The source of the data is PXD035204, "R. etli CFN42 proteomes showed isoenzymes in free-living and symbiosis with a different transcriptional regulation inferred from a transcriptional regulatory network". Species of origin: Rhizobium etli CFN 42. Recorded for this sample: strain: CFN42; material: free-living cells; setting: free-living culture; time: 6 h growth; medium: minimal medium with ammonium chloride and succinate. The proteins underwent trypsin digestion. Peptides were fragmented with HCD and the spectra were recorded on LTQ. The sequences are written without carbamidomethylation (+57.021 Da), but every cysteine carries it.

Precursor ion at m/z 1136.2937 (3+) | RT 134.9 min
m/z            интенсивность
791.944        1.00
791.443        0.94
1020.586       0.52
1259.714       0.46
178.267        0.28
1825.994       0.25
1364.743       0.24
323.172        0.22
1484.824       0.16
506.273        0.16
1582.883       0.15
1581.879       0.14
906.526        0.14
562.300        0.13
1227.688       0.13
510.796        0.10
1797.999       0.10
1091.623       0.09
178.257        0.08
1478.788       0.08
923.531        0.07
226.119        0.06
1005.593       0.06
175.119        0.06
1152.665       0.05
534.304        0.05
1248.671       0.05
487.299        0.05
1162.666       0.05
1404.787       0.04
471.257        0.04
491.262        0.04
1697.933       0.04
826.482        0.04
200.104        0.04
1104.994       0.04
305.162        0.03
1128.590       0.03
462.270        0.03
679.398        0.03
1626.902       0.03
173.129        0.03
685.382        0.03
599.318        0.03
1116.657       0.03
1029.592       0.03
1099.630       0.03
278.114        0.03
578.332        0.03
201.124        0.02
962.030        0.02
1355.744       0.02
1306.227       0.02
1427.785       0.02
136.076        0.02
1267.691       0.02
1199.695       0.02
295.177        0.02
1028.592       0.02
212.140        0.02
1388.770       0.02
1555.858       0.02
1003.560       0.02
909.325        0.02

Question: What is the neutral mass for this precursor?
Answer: Result 3405.859 Da; calc: (m/z − 1.00728) × 3.

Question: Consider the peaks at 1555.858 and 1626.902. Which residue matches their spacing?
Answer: The step is 71.044; alanine (A) has residue mass 71.037 and matches it.

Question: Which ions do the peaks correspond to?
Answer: [(175.119, "y1 +R"), (487.299, "y5"), (826.482, "y8 +PIE"), (923.531, "y9 +P"), (462.270, "y9^2+"), (1020.586, "y10 +P"), (510.796, "y10^2+"), (1091.623, "y11 +A"), (1162.666, "y12 +A"), (1259.714, "y13 +P"), (1484.824, "y15 +PQ"), (1581.879, "y16 +P"), (791.443, "y16^2+"), (1404.787, "y28^2+"), (201.124, "b2 +SL"), (471.257, "b5 +AQA"), (599.318, "b6 +Q"), (1248.671, "b12"), (1555.858, "b15 +PPI"), (1626.902, "b16 +A"), (1697.933, "b17 +A"), (1825.994, "b18 +Q"), (962.030, "b19^2+ +P"), (1003.560, "y10-NH3"), (685.382, "y14-H2O^2+"), (173.129, "a2"), (1797.999, "a18"), (200.104, "internal AQ"), (226.119, "internal QP"), (323.172, "internal QPP"), (491.262, "internal PPQPA"), (562.300, "internal PPQPAA"), (578.332, "internal PPIAAQ"), (791.944, "y16^2+ 13C"), (1582.883, "y16 13C")]

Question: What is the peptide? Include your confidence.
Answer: SLAQAQPTPRPTPPIAAQPPQPAAPPPIEAAGLR
Chance of being right: 99%
Alternative assignments: none

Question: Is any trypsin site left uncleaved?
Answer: No, none.

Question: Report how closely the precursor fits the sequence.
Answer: The deviation from the calculated m/z of 1136.2913 is +2.1 ppm.

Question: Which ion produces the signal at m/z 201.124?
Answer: At m/z 201.124: b2, corresponding to the first 2 residues (SL), charge 1+.

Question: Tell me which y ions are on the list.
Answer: y1, y5, y8, y9, y10, y11, y12, y13, y15, y16 and y28.